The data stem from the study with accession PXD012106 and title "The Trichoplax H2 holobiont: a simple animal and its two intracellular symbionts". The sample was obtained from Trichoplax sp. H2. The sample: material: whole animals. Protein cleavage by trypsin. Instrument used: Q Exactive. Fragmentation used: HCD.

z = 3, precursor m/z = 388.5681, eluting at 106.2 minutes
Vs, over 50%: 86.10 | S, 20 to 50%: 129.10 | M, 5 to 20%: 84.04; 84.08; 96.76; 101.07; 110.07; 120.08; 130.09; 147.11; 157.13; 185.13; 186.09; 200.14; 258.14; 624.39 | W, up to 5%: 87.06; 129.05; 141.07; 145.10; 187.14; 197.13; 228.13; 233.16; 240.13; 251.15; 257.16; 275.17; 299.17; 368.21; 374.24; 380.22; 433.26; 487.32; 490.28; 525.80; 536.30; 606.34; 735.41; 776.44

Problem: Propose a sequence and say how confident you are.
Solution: LANLQHLVQK
Conf.: confident, 99%

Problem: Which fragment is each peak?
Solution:
84.04	Q-NH3 immonium
84.08	K-NH3 immonium
86.10	L/I immonium
87.06	N immonium
101.07	Q immonium
110.07	H immonium
129.10	y1-H2O
130.09	y1-NH3
147.11	y1
157.13	a2
185.13	b2
186.09	internal-AN
200.14	internal-NL-CO
228.13	internal-NL
251.15	internal-HL
257.16	y2-H2O
258.14	y2-NH3
275.17	y2
299.17	b3
368.21	y6-NH3(2+)
374.24	y3
433.26	y7(2+)
487.32	y4
490.28	y8(2+)
525.80	y9(2+)
624.39	y5
735.41	y6-NH3

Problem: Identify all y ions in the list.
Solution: y1, y2, y3, y4, y5, y7, y8 and y9.

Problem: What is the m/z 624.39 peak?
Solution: Peak m/z 624.39 -> y5: the last 5 residues (HLVQK), charge 1+.